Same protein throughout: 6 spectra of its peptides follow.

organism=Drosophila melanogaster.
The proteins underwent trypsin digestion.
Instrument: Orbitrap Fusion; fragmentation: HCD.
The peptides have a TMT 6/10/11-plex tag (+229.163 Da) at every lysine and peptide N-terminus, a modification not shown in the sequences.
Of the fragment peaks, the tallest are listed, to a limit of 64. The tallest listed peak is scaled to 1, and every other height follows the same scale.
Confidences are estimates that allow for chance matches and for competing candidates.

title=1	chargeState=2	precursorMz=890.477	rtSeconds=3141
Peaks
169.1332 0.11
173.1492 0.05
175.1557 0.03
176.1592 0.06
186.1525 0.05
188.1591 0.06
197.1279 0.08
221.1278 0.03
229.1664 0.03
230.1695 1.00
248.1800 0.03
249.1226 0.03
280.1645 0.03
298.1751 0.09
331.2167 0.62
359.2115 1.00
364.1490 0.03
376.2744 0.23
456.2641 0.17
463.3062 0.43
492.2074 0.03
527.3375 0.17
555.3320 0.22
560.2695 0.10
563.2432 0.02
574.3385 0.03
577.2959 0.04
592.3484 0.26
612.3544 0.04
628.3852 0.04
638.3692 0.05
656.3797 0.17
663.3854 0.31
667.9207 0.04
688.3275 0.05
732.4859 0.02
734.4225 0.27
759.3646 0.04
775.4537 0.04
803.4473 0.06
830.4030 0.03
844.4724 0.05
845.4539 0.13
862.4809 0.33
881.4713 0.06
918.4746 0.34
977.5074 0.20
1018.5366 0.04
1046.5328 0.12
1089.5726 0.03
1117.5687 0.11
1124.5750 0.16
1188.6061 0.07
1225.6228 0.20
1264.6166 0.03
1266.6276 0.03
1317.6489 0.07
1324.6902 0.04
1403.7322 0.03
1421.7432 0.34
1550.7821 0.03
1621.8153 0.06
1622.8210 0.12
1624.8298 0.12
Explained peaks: 376.27 -> y1 +K; 463.31 -> y2 +S; 592.35 -> y3 +E; 663.39 -> y4 +A; 734.42 -> y5 +A; 862.48 -> y6 +Q; 977.51 -> y7 +D; 1124.58 -> y8 +F; 1225.62 -> y9 +T; 1324.69 -> y10 +V; 1421.74 -> y11 +P; 359.21 -> b1 +E; 456.26 -> b2 +P; 555.33 -> b3 +V; 656.38 -> b4 +T; 803.45 -> b5 +F; 918.47 -> b6 +D; 1046.53 -> b7 +Q; 1117.57 -> b8 +A; 1188.61 -> b9 +A; 1317.65 -> b10 +E; 574.34 -> y3-H2O; 844.47 -> y6-H2O; 845.45 -> y6-NH3; 1403.73 -> y11-H2O; 638.37 -> b4-H2O; 331.22 -> a1; 527.34 -> a3; 628.39 -> a4; 775.45 -> a5; 1018.54 -> a7; 1089.57 -> a8; 881.47 -> parent-H2O^2+; 169.13 -> int PV-CO; 197.13 -> int PV; 221.13 -> int TF-CO; 249.12 -> int TF; 280.16 -> int PVT-H2O; 298.18 -> int PVT; 364.15 -> int TFD; 492.21 -> int TFDQ; 560.27 -> int PVTFD; 688.33 -> int PVTFDQ; 230.17 -> tag ion
Interpretation: EPVTFDQAAESK
Conf.: 99%

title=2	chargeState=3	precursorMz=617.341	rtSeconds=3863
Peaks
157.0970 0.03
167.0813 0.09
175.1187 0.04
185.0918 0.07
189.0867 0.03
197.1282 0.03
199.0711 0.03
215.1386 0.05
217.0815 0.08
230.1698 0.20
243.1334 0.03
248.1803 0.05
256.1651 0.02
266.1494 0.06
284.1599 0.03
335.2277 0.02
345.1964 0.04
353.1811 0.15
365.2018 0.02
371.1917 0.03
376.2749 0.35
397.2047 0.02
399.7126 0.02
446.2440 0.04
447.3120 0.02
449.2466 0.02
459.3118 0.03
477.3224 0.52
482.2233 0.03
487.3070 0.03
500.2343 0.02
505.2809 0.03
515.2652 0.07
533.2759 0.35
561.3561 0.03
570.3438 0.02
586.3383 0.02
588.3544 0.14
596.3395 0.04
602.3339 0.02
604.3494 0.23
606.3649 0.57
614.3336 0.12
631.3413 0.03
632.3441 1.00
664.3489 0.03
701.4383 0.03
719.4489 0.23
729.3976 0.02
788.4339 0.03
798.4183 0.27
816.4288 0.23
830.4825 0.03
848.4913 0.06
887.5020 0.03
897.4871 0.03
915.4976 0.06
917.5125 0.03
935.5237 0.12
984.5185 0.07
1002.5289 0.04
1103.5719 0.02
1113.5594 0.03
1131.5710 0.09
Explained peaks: 376.27 -> y1 +K; 477.32 -> y2 +T; 606.36 -> y3 +E; 719.45 -> y4 +I; 848.49 -> y5 +E; 935.52 -> y6 +S; 345.20 -> b1 +D; 446.24 -> b2 +T; 533.28 -> b3 +S; 632.34 -> b4 +V; 729.40 -> b5 +P; 816.43 -> b6 +S; 915.50 -> b7 +V; 1002.53 -> b8 +S; 1131.57 -> b9 +E; 459.31 -> y2-H2O; 588.35 -> y3-H2O; 701.44 -> y4-H2O; 830.48 -> y5-H2O; 917.51 -> y6-H2O; 515.27 -> b3-H2O; 614.33 -> b4-H2O; 798.42 -> b6-H2O; 897.49 -> b7-H2O; 984.52 -> b8-H2O; 1113.56 -> b9-H2O; 505.28 -> a3; 604.35 -> a4; 788.43 -> a6; 887.50 -> a7; 1103.57 -> a9; 157.10 -> int PS-CO; 167.08 -> int PS-H2O; 185.09 -> int PS; 189.09 -> int TS; 197.13 -> int VP; 199.07 -> int SE-H2O; 215.14 -> int EI-CO; 217.08 -> int SE; 243.13 -> int EI; 266.15 -> int SVP-H2O; 284.16 -> int SVP; 371.19 -> int SVPS; 500.23 -> int PSVSE; 230.17 -> tag ion
Interpretation: DTSVPSVSEIETK
Conf.: 99%

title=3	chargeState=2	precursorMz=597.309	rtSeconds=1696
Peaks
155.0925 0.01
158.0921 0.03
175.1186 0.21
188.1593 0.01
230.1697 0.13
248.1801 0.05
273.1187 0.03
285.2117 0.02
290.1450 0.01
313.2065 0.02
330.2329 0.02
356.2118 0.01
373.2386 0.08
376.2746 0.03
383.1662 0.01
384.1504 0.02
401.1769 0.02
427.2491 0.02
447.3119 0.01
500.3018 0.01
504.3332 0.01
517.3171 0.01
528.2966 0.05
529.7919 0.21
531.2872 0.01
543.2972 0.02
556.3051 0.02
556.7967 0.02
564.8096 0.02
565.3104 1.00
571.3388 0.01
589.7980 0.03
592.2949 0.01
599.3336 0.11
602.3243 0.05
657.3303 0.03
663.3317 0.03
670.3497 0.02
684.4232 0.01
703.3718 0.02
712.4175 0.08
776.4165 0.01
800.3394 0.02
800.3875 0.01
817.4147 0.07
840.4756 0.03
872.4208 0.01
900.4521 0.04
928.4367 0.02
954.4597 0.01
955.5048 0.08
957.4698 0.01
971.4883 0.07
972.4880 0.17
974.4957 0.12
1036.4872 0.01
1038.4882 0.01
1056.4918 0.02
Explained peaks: 175.12 -> y1 +R; 290.15 -> y2 +D; 531.29 -> y4 +LQ; 602.32 -> y5 +A; 703.37 -> y6 +T; 817.41 -> y7 +N; 592.29 -> b3 +M(+15.99)NT; 663.33 -> b4 +A; 776.42 -> b5 +L; 158.09 -> y1-NH3; 273.12 -> y2-NH3; 401.18 -> y3-NH3; 800.39 -> y7-NH3; 427.25 -> b2-CH4SO; 528.30 -> b3-CH4SO; 599.33 -> b4-CH4SO; 712.42 -> b5-CH4SO; 840.48 -> b6-CH4SO; 955.50 -> b7-CH4SO; 565.31 -> parent-CH4SO^2+; 230.17 -> tag ion
Interpretation: M(+15.99)NTALQDR
Conf.: 99%

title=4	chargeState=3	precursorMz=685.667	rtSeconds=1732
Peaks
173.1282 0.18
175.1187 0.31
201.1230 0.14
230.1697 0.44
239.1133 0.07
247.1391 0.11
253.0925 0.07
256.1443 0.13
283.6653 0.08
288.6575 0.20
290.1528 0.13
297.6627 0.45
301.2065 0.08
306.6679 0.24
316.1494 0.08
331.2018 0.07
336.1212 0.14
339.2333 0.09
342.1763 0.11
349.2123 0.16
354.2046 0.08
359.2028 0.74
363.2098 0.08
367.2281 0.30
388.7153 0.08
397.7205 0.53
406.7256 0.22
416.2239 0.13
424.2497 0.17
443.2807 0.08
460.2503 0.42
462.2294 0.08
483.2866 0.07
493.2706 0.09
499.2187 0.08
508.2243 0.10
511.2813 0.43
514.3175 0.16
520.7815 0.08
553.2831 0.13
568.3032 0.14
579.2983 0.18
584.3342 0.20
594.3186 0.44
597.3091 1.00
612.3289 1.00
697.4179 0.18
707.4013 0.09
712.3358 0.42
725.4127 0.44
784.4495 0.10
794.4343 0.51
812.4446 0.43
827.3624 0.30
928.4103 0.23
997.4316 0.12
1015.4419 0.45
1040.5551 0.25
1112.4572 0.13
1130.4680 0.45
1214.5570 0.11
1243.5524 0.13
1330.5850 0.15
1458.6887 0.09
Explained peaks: 175.12 -> y1 +R; 359.20 -> y3 +PS; 460.25 -> y4 +T; 597.31 -> y5 +H; 712.34 -> y6 +D; 827.36 -> y7 +D; 928.41 -> y8 +T; 1015.44 -> y9 +S; 508.22 -> y9^2+; 1130.47 -> y10 +D; 1243.55 -> y11 +L; 1330.59 -> y12 +S; 367.23 -> b1 +H; 424.25 -> b2 +G; 511.28 -> b3 +S; 256.14 -> b3^2+; 612.33 -> b4 +T; 306.67 -> b4^2+; 725.41 -> b5 +L; 363.21 -> b5^2+; 812.44 -> b6 +S; 406.73 -> b6^2+; 1040.56 -> b8 +LD; 520.78 -> b8^2+; 1458.69 -> b12; 342.18 -> y3-NH3; 579.30 -> y5-H2O; 290.15 -> y5-H2O^2+; 997.43 -> y9-H2O; 499.22 -> y9-H2O^2+; 1112.46 -> y10-H2O; 493.27 -> b3-H2O; 247.14 -> b3-H2O^2+; 594.32 -> b4-H2O; 297.66 -> b4-H2O^2+; 707.40 -> b5-H2O; 354.20 -> b5-H2O^2+; 794.43 -> b6-H2O; 397.72 -> b6-H2O^2+; 339.23 -> a1; 483.29 -> a3; 584.33 -> a4; 697.42 -> a5; 784.45 -> a6; 173.13 -> int LS-CO; 201.12 -> int LS; 239.11 -> int HT; 253.09 -> int DH; 316.15 -> int SLD; 230.17 -> tag ion
Interpretation: HGSTLSLDSTDDHTPSR
Conf.: 99%

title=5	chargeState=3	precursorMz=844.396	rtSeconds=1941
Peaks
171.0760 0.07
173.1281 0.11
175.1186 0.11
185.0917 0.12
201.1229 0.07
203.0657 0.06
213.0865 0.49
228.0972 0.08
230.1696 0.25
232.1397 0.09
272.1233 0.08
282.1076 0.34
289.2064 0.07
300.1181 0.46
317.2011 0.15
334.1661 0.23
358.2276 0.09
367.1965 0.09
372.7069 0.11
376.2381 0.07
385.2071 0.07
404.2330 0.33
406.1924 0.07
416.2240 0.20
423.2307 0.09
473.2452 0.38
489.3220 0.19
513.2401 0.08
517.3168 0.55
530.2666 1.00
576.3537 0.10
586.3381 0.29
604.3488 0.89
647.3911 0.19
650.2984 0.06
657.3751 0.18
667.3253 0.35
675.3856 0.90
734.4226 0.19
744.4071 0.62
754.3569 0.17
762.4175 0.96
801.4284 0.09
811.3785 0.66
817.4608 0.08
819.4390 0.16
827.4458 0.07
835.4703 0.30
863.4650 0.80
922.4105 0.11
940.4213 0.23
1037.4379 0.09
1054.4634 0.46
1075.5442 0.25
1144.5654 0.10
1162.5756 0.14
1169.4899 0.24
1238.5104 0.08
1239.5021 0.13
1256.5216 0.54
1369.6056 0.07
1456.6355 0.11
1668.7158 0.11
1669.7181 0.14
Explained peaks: 175.12 -> y1 +R; 232.14 -> y2 +G; 416.22 -> y4 +PS; 473.25 -> y5 +G; 530.27 -> y6 +G; 667.33 -> y7 +H; 334.17 -> y7^2+; 754.36 -> y8 +S; 811.38 -> y9 +G; 406.19 -> y9^2+; 940.42 -> y10 +E; 1054.46 -> y11 +N; 1169.49 -> y12 +D; 1256.52 -> y13 +S; 1369.61 -> y14 +L; 1456.64 -> y15 +S; 1668.72 -> y17 +PD; 317.20 -> b1 +S; 404.23 -> b2 +S; 517.32 -> b3 +L; 604.35 -> b4 +S; 675.39 -> b5 +A; 762.42 -> b6 +S; 863.47 -> b7 +T; 1075.54 -> b9 +PD; 1162.58 -> b10 +S; 513.24 -> y6-NH3; 650.30 -> y7-NH3; 922.41 -> y10-H2O; 1037.44 -> y11-NH3; 1238.51 -> y13-H2O; 1239.50 -> y13-NH3; 586.34 -> b4-H2O; 657.38 -> b5-H2O; 744.41 -> b6-H2O; 1144.57 -> b10-H2O; 289.21 -> a1; 376.24 -> a2; 489.32 -> a3; 576.35 -> a4; 647.39 -> a5; 734.42 -> a6; 835.47 -> a7; 173.13 -> int SL-CO; 185.09 -> int PS; 201.12 -> int SL; 203.07 -> int DS; 213.09 -> int PD; 282.11 -> int PDS-H2O; 300.12 -> int PDS; 230.17 -> tag ion; 1669.72 -> y17 13C
Interpretation: SSLSASTPDSLSDNEGSHGGPSGR
Conf.: 99%

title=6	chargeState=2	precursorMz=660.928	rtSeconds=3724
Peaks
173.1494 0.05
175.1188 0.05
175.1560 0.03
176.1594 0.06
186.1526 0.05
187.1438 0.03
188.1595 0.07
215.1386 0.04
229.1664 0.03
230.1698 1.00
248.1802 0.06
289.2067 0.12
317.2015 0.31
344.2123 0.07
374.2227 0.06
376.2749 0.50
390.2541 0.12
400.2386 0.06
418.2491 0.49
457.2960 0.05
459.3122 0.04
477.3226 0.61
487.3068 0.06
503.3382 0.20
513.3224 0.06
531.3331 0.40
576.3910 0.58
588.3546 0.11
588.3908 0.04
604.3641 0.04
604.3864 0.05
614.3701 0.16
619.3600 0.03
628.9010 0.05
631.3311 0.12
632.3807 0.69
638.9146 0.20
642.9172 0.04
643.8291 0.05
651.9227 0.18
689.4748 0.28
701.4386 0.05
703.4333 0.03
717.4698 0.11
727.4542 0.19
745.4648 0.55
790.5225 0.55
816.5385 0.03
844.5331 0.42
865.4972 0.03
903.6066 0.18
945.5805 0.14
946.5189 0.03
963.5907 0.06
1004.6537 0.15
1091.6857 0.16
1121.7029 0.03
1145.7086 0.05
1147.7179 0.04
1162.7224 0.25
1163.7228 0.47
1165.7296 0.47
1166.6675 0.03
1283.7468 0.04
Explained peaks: 376.27 -> y1 +K; 477.32 -> y2 +T; 576.39 -> y3 +V; 689.47 -> y4 +I; 790.52 -> y5 +T; 903.61 -> y6 +I; 1004.65 -> y7 +T; 317.20 -> b1 +S; 418.25 -> b2 +T; 531.33 -> b3 +I; 632.38 -> b4 +T; 745.46 -> b5 +I; 844.53 -> b6 +V; 945.58 -> b7 +T; 459.31 -> y2-H2O; 400.24 -> b2-H2O; 513.32 -> b3-H2O; 614.37 -> b4-H2O; 727.45 -> b5-H2O; 289.21 -> a1; 390.25 -> a2; 503.34 -> a3; 604.39 -> a4; 717.47 -> a5; 816.54 -> a6; 651.92 -> parent-H2O^2+; 187.14 -> int TI-CO; 215.14 -> int TI; 230.17 -> tag ion
Interpretation: STITIVTK
Conf.: 99%

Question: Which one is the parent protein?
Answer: Short stop, isoform H (shot, A1Z9J3).